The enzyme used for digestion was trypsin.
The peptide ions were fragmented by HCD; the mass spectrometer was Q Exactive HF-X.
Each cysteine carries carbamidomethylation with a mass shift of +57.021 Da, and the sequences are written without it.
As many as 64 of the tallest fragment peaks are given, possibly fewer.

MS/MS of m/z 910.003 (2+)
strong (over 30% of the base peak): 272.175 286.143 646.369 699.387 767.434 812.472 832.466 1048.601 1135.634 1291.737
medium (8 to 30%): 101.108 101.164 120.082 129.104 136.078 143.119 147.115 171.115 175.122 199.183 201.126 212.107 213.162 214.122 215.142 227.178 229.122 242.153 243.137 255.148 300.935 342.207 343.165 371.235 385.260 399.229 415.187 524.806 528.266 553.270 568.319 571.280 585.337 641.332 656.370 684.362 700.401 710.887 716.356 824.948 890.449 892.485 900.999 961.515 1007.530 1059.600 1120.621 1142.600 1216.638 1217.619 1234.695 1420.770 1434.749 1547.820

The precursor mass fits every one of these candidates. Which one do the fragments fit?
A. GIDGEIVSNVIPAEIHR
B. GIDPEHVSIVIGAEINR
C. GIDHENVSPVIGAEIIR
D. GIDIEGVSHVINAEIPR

D, peptide GIDIEGVSHVINAEIPR.

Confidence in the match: near certain, 99%
Peak annotations:
143.119  a2
171.115  b2
175.122  y1
201.126  int(ID-CO)
213.162  int(VI)
215.142  int(IE-CO)
229.122  int(ID)
243.137  int(IE)
255.148  y2-NH3
272.175  y2
286.143  b3
342.207  int(IDI)
371.235  a4
385.260  y3
399.229  b4
415.187  int(DIEG)
524.806  y9^2+
528.266  b5
568.319  y10^2+
585.337  y5
646.369  y12^2+
656.370  a7
684.362  b7
699.387  y6
710.887  y13^2+
767.434  y14^2+
812.472  y7
824.948  y15^2+
890.449  b9-H2O
900.999  precursor-H2O^2+
1007.530  b10
1048.601  y9
1120.621  b11
1135.634  y10
1216.638  b12-H2O
1217.619  b12-NH3
1234.695  y11
1291.737  y12
1420.770  y13
1434.749  b14
1547.820  b15